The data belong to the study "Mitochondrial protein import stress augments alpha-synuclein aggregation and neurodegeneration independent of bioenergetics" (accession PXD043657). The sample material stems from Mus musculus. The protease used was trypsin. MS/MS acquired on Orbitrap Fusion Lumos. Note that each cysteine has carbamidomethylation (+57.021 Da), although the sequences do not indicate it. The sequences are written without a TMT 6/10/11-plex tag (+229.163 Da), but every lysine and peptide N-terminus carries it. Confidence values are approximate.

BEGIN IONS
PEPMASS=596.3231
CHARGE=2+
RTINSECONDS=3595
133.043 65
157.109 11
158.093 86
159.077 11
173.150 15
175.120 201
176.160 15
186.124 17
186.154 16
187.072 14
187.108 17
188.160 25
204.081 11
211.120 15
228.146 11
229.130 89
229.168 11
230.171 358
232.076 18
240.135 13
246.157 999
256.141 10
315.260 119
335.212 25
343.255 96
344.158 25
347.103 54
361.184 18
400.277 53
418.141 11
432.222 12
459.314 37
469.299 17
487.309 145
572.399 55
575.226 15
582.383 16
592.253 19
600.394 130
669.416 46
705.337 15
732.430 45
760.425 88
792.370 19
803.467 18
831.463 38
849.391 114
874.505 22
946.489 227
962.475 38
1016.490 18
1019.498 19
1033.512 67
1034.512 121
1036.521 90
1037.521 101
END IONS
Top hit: IGSLCADAR
Match confidence: 99%
Modified residues: only the fixed ones; Elemental formula: C46[13C]4H87N14[15N]O16S; Error: +3.0 ppm; Share of listed intensity explained: 82%; Cleavages seen: 8 of 8; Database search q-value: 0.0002; Organism: Mus musculus; Residues whose order the peaks leave open: none
Labelled peaks:
- 133.043: imm. C(cam)
- 157.109: y1-H2O
- 158.093: y1-NH3
- 159.077: AD-CO internal
- 175.120: y1
- 187.072: AD internal
- 204.081: CA-CO internal
- 228.146: y2-H2O
- 229.130: y2-NH3
- 230.171: intact tag
- 232.076: CA internal
- 246.157: y2
- 315.260: a1
- 343.255: b1
- 344.158: y3-NH3
- 347.103: CAD internal
- 361.184: y3
- 400.277: b2
- 418.141: CADA internal
- 432.222: y4
- 459.314: a3
- 469.299: b3-H2O
- 487.309: b3
- 572.399: a4
- 575.226: y5-NH3
- 582.383: b4-H2O
- 592.253: y5
- 600.394: b4
- 705.337: y6
- 732.430: a5
- 760.425: b5
- 792.370: y7
- 803.467: a6
- 831.463: b6
- 849.391: y8
- 946.489: b7